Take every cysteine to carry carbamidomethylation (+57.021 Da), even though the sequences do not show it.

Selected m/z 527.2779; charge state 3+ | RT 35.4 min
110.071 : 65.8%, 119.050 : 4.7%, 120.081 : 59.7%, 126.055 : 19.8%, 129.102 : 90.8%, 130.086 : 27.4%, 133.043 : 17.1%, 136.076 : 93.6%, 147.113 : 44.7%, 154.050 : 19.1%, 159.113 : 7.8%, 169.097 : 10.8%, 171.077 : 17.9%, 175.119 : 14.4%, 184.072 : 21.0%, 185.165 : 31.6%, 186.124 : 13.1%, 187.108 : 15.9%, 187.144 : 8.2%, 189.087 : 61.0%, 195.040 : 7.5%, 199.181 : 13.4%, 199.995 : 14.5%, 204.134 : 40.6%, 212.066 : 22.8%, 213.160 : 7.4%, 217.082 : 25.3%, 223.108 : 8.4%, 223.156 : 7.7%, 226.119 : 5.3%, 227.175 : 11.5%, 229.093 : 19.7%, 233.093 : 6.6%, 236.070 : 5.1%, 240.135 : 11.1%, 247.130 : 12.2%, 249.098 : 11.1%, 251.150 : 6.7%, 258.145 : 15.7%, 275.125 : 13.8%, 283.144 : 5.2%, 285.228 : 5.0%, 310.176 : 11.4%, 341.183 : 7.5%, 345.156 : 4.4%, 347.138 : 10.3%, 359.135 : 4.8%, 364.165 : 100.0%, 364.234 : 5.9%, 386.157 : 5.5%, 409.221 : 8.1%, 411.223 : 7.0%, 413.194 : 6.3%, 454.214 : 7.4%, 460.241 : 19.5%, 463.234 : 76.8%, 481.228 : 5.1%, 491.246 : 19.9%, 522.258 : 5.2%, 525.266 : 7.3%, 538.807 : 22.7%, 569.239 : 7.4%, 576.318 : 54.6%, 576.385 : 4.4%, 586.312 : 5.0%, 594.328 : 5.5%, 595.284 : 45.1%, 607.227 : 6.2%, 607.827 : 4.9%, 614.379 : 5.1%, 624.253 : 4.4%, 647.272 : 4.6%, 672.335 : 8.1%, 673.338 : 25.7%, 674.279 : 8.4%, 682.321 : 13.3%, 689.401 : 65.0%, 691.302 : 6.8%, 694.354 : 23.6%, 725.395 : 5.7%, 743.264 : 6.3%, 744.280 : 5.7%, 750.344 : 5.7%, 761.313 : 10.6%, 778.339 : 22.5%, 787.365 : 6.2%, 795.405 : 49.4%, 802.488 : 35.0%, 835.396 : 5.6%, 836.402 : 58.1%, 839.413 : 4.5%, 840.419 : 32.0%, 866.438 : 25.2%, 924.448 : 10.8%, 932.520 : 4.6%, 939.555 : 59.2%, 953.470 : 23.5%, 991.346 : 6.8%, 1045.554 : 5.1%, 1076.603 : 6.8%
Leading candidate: NNFQHHLLIVCGK - very strong
Modifications: only the fixed ones
Calculated monoisotopic mass: 1578.8089 Da
Explained intensity: 44%
Measured neutral mass: 1578.812 Da
Order taken from the database: F3-Q4
Assigned peaks: 110.07 [immonium H] | 120.08 [immonium F] | 129.10 [y1-H2O] | 130.09 [y1-NH3] | 133.04 [immonium C(cam)] | 147.11 [y1] | 186.12 [y2-H2O] | 187.11 [y2-NH3] | 204.13 [y2] | 212.07 [b2-NH3] | 229.09 [b2] | 347.14 [y3-NH3] | 359.14 [b3-NH3] | 364.17 [y3] | 364.23 [int(HLL)] | 413.19 [int(FQH)] | 463.23 [y4] | 538.81 [y9^2] | 576.32 [y5] | 624.25 [b5-NH3] | 689.40 [y6] | 750.34 [a6] | 761.31 [b6-NH3] | 778.34 [b6] | 802.49 [y7] | 1076.60 [y9]
Likely also present: SEYFNTYK, 2+, precursor 526.24. Ions: 217.08 [b2] | 310.18 [y2] | 411.22 [y3] | 525.27 [y4] | 672.34 [y5] | 835.40 [y6]

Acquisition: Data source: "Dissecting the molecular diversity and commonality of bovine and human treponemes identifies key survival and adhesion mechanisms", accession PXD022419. Sample conditions: organism: Treponema phagedenis; material: cell pellet. The proteins had been digested by trypsin. Spectra were acquired on Q Exactive.